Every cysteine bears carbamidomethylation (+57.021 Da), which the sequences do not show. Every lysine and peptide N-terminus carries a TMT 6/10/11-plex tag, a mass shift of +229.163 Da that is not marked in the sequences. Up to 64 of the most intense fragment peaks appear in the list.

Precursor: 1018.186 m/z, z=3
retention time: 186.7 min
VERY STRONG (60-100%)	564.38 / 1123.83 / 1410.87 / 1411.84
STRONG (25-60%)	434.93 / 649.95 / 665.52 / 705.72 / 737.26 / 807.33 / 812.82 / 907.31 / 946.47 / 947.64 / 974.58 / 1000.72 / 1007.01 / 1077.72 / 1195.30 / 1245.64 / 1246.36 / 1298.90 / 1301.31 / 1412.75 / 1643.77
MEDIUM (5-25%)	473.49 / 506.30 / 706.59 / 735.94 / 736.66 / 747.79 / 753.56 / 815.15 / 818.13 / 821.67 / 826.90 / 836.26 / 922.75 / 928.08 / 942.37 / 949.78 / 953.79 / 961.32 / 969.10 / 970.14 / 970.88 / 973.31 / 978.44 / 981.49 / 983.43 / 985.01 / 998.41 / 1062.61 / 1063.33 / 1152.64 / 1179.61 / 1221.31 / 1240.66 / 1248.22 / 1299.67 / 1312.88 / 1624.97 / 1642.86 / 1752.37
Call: FGQLAAEMYGIPVYLYEAAATQ[+0.9840]PYR
Chance of being right: 45%
Precursor neutral mass: 3051.536 Da
Fragment annotation: 564.38 (y4+), 665.52 (y5+), 807.33 (y7+), 1642.86 (y14+), 907.31 (y16++), 1246.36 (y22++), 946.47 (b7+), 1077.72 (b8+), 1240.66 (b9+), 1410.87 (b11+), 942.37 (b15++), 1123.83 (b18++), 1152.64 (y10-H2O+), 947.64 (b7+ isotope)

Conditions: The specimen is from Paratrimastix pyriformis. Sample conditions: material: cells; tmt channels: differential centrifugation subcellular fractions (LOPIT). Peptides were generated by digestion with trypsin. For these measurements the instrument was Orbitrap Fusion and fragmentation was done by CID. Fragment m/z values are accurate only to about 0.5.